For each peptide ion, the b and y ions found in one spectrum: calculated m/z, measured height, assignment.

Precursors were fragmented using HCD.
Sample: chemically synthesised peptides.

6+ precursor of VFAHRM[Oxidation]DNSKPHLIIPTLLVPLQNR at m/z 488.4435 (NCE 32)
> m/z = 175.1190 | abundance = 11.6 | ion = y1
> m/z = 247.1441 | abundance = 5.7 | ion = b2
> m/z = 289.1619 | abundance = 14.0 | ion = y2
> m/z = 314.1823 | abundance = 43.7 | ion = y5 2+
> m/z = 417.2205 | abundance = 61.9 | ion = y3
> m/z = 437.2054 | abundance = 3.6 | ion = b7 2+
> m/z = 517.2613 | abundance = 9.9 | ion = b13 3+
> m/z = 530.3045 | abundance = 24.7 | ion = y4
> m/z = 554.9559 | abundance = 30.0 | ion = b14 3+
> m/z = 592.6506 | abundance = 38.2 | ion = b15 3+
> m/z = 611.3412 | abundance = 5.2 | ion = b5
> m/z = 625.0016 | abundance = 4.2 | ion = b16 3+
> m/z = 627.3573 | abundance = 100.0 | ion = y5
> m/z = 658.6841 | abundance = 4.4 | ion = b17 3+
> m/z = 726.4257 | abundance = 6.9 | ion = y6
> m/z = 775.3882 | abundance = 9.8 | ion = b13 2+
> m/z = 831.9303 | abundance = 25.1 | ion = b14 2+
> m/z = 839.5098 | abundance = 2.3 | ion = y7
> m/z = 873.4036 | abundance = 3.3 | ion = b7
> m/z = 888.4724 | abundance = 38.6 | ion = b15 2+
> m/z = 987.5225 | abundance = 10.8 | ion = b17 2+
> m/z = 1044.0646 | abundance = 3.2 | ion = b18 2+

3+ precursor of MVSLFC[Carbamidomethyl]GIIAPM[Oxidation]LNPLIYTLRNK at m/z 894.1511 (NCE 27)
> m/z = 147.1128 | abundance = 22.2 | ion = y1
> m/z = 231.1162 | abundance = 30.2 | ion = b2
> m/z = 261.1557 | abundance = 14.0 | ion = y2
> m/z = 318.1482 | abundance = 36.6 | ion = b3
> m/z = 431.2323 | abundance = 20.9 | ion = b4
> m/z = 559.3400 | abundance = 15.6 | ion = y9 2+
> m/z = 794.4519 | abundance = 31.7 | ion = y6
> m/z = 794.9476 | abundance = 100.0 | ion = y13 2+
> m/z = 830.4662 | abundance = 84.9 | ion = y14 2+
> m/z = 887.0082 | abundance = 63.2 | ion = y15 2+
> m/z = 943.5502 | abundance = 17.6 | ion = y16 2+
> m/z = 972.0610 | abundance = 47.4 | ion = y17 2+
> m/z = 1021.5209 | abundance = 18.9 | ion = b9
> m/z = 1052.0763 | abundance = 64.9 | ion = y18 2+
> m/z = 1117.6729 | abundance = 33.1 | ion = y9
> m/z = 1125.6105 | abundance = 70.1 | ion = y19 2+
> m/z = 1225.6686 | abundance = 37.6 | ion = y21 2+

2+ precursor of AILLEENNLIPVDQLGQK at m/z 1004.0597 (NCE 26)
> m/z = 147.1128 | abundance = 1.1 | ion = y1
> m/z = 185.1284 | abundance = 6.0 | ion = b2
> m/z = 275.1714 | abundance = 0.9 | ion = y2
> m/z = 298.2125 | abundance = 13.6 | ion = b3
> m/z = 332.1928 | abundance = 6.1 | ion = y3
> m/z = 411.2966 | abundance = 3.8 | ion = b4
> m/z = 445.2769 | abundance = 3.7 | ion = y4
> m/z = 540.3392 | abundance = 3.0 | ion = b5
> m/z = 573.3355 | abundance = 4.6 | ion = y5
> m/z = 669.3818 | abundance = 2.5 | ion = b6
> m/z = 688.3624 | abundance = 6.2 | ion = y6
> m/z = 783.4247 | abundance = 1.5 | ion = b7
> m/z = 787.4308 | abundance = 1.0 | ion = y7
> m/z = 855.4570 | abundance = 0.3 | ion = y15 2+
> m/z = 884.4836 | abundance = 100.0 | ion = y8
> m/z = 897.4677 | abundance = 6.6 | ion = b8
> m/z = 911.9991 | abundance = 0.3 | ion = y16 2+
> m/z = 997.5677 | abundance = 18.0 | ion = y9
> m/z = 1010.5517 | abundance = 16.0 | ion = b9
> m/z = 1110.6517 | abundance = 5.7 | ion = y10
> m/z = 1123.6357 | abundance = 5.0 | ion = b10
> m/z = 1224.6947 | abundance = 4.1 | ion = y11
> m/z = 1338.7375 | abundance = 4.8 | ion = y12
> m/z = 1467.7802 | abundance = 4.4 | ion = y13
> m/z = 1562.8424 | abundance = 0.3 | ion = b14
> m/z = 1596.8228 | abundance = 3.7 | ion = y14
> m/z = 1675.9265 | abundance = 0.3 | ion = b15
> m/z = 1709.9069 | abundance = 0.7 | ion = y15
> m/z = 1822.9908 | abundance = 0.2 | ion = y16

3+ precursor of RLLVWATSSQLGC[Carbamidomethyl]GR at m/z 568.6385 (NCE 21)
> m/z = 175.1190 | abundance = 1.9 | ion = y1
> m/z = 232.1404 | abundance = 2.4 | ion = y2
> m/z = 281.6419 | abundance = 5.0 | ion = y5 2+
> m/z = 334.7158 | abundance = 3.1 | ion = b5 2+
> m/z = 345.6712 | abundance = 3.2 | ion = y6 2+
> m/z = 370.2343 | abundance = 6.4 | ion = b6 2+
> m/z = 383.2765 | abundance = 1.7 | ion = b3
> m/z = 389.1872 | abundance = 3.0 | ion = y7 2+
> m/z = 392.1711 | abundance = 9.0 | ion = y3
> m/z = 420.7581 | abundance = 18.3 | ion = b7 2+
> m/z = 432.7032 | abundance = 6.8 | ion = y8 2+
> m/z = 449.1925 | abundance = 100.0 | ion = y4
> m/z = 482.3449 | abundance = 14.5 | ion = b4
> m/z = 483.2271 | abundance = 11.0 | ion = y9 2+
> m/z = 562.2766 | abundance = 60.3 | ion = y5
> m/z = 571.8195 | abundance = 19.8 | ion = b10 2+
> m/z = 628.3615 | abundance = 28.6 | ion = b11 2+
> m/z = 656.8723 | abundance = 2.8 | ion = b12 2+
> m/z = 668.4243 | abundance = 16.5 | ion = b5
> m/z = 690.3351 | abundance = 28.7 | ion = y6
> m/z = 736.8876 | abundance = 10.0 | ion = b13 2+
> m/z = 739.4614 | abundance = 25.2 | ion = b6
> m/z = 777.3672 | abundance = 18.9 | ion = y7
> m/z = 840.5090 | abundance = 13.8 | ion = b7
> m/z = 864.3992 | abundance = 16.5 | ion = y8
> m/z = 927.5411 | abundance = 9.9 | ion = b8
> m/z = 965.4469 | abundance = 7.6 | ion = y9
> m/z = 1014.5731 | abundance = 7.0 | ion = b9
> m/z = 1142.6317 | abundance = 13.4 | ion = b10

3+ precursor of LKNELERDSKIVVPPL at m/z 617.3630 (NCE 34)
> m/z = 132.1019 | abundance = 4.4 | ion = y1
> m/z = 229.1547 | abundance = 66.6 | ion = y2
> m/z = 242.1863 | abundance = 7.9 | ion = b2
> m/z = 326.2074 | abundance = 100.0 | ion = y3
> m/z = 356.2292 | abundance = 3.1 | ion = b3
> m/z = 425.2758 | abundance = 2.0 | ion = y4
> m/z = 485.2718 | abundance = 1.6 | ion = b4
> m/z = 543.2829 | abundance = 1.7 | ion = b9 2+
> m/z = 607.3304 | abundance = 12.5 | ion = b10 2+
> m/z = 663.8724 | abundance = 14.0 | ion = b11 2+
> m/z = 713.4066 | abundance = 15.2 | ion = b12 2+
> m/z = 747.9299 | abundance = 3.7 | ion = y13 2+
> m/z = 762.9409 | abundance = 14.3 | ion = b13 2+
> m/z = 804.9514 | abundance = 1.9 | ion = y14 2+
> m/z = 811.4672 | abundance = 3.4 | ion = b14 2+
> m/z = 998.5266 | abundance = 3.2 | ion = b8
> m/z = 1085.5586 | abundance = 1.3 | ion = b9
> m/z = 1213.6536 | abundance = 1.3 | ion = b10

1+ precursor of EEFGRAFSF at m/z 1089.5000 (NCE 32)
> m/z = 253.1183 | abundance = 6.3 | ion = y2
> m/z = 259.0925 | abundance = 14.6 | ion = b2
> m/z = 406.1609 | abundance = 7.8 | ion = b3
> m/z = 619.2834 | abundance = 48.5 | ion = b5
> m/z = 684.3464 | abundance = 16.3 | ion = y6
> m/z = 690.3206 | abundance = 9.1 | ion = b6
> m/z = 831.4148 | abundance = 100.0 | ion = y7
> m/z = 837.3890 | abundance = 10.9 | ion = b7
> m/z = 924.4210 | abundance = 24.0 | ion = b8
> m/z = 960.4574 | abundance = 41.2 | ion = y8